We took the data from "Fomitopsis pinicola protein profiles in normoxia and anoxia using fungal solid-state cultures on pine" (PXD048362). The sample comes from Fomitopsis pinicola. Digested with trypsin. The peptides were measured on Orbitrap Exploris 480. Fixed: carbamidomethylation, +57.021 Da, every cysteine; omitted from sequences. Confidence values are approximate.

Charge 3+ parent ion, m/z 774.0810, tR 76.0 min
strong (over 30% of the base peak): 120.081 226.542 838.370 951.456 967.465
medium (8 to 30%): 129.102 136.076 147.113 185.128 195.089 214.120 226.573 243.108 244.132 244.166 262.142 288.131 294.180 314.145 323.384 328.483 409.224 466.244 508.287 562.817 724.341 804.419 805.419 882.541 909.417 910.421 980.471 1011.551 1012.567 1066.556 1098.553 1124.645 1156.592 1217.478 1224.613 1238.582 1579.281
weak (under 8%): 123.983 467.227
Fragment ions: y1 +K (147.11) | y11 (1011.55) | y12 +L (1124.65) | y12^2 (562.82) | y17^2 (805.42) | b2 +IA (185.13) | y1-H2O (129.10) | b4-H2O (409.22) | b5-H2O (508.29)
Top hit: IAQNVNADEAAVLGAALHGASLSK
ID confidence: 0.60
Not ruled out: another sequence or form [0.40]
Measured neutral mass: 2319.221 Da